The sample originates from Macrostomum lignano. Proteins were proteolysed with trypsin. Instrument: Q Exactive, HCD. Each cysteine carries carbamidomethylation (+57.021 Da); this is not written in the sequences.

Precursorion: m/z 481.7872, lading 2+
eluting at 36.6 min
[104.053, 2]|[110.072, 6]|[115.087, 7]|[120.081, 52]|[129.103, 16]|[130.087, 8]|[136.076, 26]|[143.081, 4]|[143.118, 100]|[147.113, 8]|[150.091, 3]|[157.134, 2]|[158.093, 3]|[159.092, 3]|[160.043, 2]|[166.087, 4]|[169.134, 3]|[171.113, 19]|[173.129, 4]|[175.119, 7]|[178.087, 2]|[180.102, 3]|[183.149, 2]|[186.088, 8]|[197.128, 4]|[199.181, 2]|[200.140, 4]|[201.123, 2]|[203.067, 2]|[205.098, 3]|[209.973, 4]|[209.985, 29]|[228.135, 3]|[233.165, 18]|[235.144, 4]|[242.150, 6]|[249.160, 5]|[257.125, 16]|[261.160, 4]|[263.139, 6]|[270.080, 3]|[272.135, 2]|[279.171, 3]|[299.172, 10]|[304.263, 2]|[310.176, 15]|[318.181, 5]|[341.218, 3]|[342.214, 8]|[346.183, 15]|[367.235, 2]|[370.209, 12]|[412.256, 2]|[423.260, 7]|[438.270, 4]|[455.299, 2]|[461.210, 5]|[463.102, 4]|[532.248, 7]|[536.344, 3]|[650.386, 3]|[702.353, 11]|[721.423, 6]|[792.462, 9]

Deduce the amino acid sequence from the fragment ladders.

The precursor ion (m/z 481.7872, charge 2+) has a neutral mass of 961.560 Da.

y ladder from the C-terminus, baseline water + proton = 19.018:
y1 147.113: +128.095 = K
y2 310.176: +163.063 = Y
y3 423.260: +113.084 = L/I
y4 536.344: +113.084 = L/I
y5 650.386: +114.042 = N
y6 721.423: +71.037 = A
y7 792.462: +71.039 = A
The gap from the last y ion to the whole peptide (MH+) is 170.11, which corresponds to a gap that fits A + V, or G + L/I (order open)

b series, read from the N-terminus, beginning at a proton (1.007):
b2 171.113: +170.106 = a gap that fits A + V, or G + L/I (order open)
b3 242.150: +71.037 = A

The steps fix <170.106>AANLLYK, where a mass stands for residues that they leave open. Mass does not tell L from I, so L stands for either.

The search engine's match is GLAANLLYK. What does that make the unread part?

The gap of 170.106 is GL, calculated 170.106.
The whole peptide comes to 961.560 Da, against 961.560 measured.

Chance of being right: 0.99
Annotated peaks:
mz,ion
129.103,y1-H2O
130.087,y1-NH3
136.076,Imm-Y
143.118,a2
147.113,y1
171.113,b2
242.150,b3
257.125,int AAN
299.172,int ANL
310.176,y2
341.218,int NLL
370.209,int LAAN
412.256,int ANLL
423.260,y3
536.344,y4
650.386,y5
721.423,y6
792.462,y7